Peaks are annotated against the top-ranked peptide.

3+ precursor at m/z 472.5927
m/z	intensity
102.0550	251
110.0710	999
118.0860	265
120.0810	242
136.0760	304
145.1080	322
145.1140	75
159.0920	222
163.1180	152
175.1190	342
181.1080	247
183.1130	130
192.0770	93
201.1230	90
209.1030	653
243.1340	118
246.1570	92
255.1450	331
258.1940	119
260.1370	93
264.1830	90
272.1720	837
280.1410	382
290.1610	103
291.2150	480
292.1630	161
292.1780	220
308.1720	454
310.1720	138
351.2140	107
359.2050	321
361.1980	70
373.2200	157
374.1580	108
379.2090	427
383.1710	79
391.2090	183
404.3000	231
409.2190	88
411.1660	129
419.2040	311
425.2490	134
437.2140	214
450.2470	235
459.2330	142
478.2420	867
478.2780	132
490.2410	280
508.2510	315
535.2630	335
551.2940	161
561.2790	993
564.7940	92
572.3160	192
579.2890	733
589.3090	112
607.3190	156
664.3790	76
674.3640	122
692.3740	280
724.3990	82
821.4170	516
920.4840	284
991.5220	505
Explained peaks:
118.0860,y1 +V
425.2490,y4 +HAV
724.3990,y7 +EVA
292.1780,b1 +(itraq4)-F
478.2420,b3 +GE
579.2890,b4 +T
692.3740,b5 +L
821.4170,b6 +E
920.4840,b7 +V
991.5220,b8 +A
564.7940,b9++ +H
561.2790,b4-H2O
674.3640,b5-H2O
264.1830,a1
450.2470,a3
551.2940,a4
664.3790,a5
280.1410,int(AHA)
308.1720,int(VAH)
379.2090,int(VAHA)
437.2140,int(EVAH)
102.0550,E immonium
110.0710,H immonium
120.0810,F immonium
145.1080,intact tag
ID: (itraq4)-FGETLEVAHAVV
Match probability: 99%
Formula: C62[13C]3H102N15[15N]O19; Monoisotopic mass: 1414.7578 Da; Mass error: -1.1 ppm; Explained intensity: 52%; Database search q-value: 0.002; Peptide ends: one end was not made by the enzyme; Order not fixed by the main ion series: G2-E3, A10-V11

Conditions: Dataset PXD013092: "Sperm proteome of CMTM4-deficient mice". The sample under study is from Mus musculus. Experimental condition: material: sperm; itraq mix: Cmtm4 knockout and wild type. Protease for the digest: trypsin. The instrument used was Q Exactive.